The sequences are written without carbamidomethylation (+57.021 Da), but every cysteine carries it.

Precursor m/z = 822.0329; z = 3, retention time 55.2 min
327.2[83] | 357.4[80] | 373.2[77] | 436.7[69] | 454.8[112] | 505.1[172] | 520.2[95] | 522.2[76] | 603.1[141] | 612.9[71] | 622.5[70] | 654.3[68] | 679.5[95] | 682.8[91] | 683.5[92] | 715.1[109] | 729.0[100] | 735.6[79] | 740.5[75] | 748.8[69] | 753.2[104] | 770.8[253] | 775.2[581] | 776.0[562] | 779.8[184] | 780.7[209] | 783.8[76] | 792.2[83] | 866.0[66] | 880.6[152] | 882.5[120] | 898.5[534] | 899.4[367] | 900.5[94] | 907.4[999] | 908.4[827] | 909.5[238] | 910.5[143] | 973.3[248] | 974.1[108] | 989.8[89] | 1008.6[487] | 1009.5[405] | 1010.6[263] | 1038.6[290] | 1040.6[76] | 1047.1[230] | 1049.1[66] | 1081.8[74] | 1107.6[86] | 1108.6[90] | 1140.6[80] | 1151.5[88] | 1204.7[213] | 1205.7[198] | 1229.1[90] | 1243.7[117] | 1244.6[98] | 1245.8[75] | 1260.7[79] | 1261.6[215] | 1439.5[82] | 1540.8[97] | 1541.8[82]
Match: EGSVFSKYW[Oxidation]CPVTPNYDQDR
Confidence: uncertain
Precursor neutral mass: 2463.077 Da
Interpreted peaks: 373.2 (b4), 505.1 (y8^2), 520.2 (b5), 603.1 (y10^2), 679.5 (b11^2), 682.8 (y11^2), 729.0 (b12^2), 735.6 (b7), 775.2 (y12-18^2), 779.8 (b13^2), 783.8 (y12^2), 898.5 (b8), 899.4 (b8+i), 907.4 (y7), 973.3 (y15^2), 1008.6 (y8), 1107.6 (y9), 1204.7 (y10), 1205.7 (y10+i), 1260.7 (b10)

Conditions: Sample species: Sus scrofa domesticus. Experimental condition: strain: Pietrain; material: ejaculated spermatozoa; health: mature fertile; fraction: gel band 18; extract: SDS extraction, SDS-PAGE in-gel tryptic digest. Digestion protease: trypsin. Tandem mass spectra were obtained on LTQ Orbitrap Velos by means of CID fragmentation. Fragments were measured at unit resolution, so match them within 0.5 m/z.